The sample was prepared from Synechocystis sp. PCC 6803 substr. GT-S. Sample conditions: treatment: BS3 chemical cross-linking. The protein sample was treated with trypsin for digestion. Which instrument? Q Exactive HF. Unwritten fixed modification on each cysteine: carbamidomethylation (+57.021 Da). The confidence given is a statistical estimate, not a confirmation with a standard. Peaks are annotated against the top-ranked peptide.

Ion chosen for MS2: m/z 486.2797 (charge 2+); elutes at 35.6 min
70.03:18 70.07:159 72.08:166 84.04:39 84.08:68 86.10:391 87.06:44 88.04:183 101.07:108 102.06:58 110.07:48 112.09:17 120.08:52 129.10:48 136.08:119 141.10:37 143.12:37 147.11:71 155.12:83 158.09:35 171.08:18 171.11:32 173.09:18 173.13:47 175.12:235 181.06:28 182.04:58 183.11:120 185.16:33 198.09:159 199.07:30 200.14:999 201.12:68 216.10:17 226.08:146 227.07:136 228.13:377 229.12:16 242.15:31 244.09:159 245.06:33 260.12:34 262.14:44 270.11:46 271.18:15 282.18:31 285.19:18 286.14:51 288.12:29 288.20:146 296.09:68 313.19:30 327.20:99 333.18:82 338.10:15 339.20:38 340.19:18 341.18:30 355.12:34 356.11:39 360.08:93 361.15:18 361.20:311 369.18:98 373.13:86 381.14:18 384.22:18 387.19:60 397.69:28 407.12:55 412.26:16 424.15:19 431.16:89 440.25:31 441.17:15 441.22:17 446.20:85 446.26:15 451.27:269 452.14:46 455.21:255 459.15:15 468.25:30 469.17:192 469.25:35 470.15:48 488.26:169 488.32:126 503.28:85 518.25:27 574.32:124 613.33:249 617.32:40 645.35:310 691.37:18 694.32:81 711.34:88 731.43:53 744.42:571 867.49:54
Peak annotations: 147.11 (y1), 262.14 (y2), 333.18 (y3), 446.26 (y4), 503.28 (y5), 574.32 (y6), 645.35 (y7), 744.42 (y8), 228.13 (b2), 327.20 (b3), 129.10 (y1-H2O), 451.27 (b5-H2O), 87.06 (a1), 200.14 (a2), 242.15 (int VAA), 313.19 (int AAGL), 72.08 (Imm-V), 84.08 (Imm-K-NH3), 86.10 (Imm-L/I), 88.04 (Imm-D)
Possible peptides:
1. NIVAAGLADK - 0.99
Modifications: none | Calculated monoisotopic mass: 970.5447 Da | Cleavages seen: 8 of 9 | Source protein: S-adenosylmethionine synthase (metK, P72871) | Location: 312-321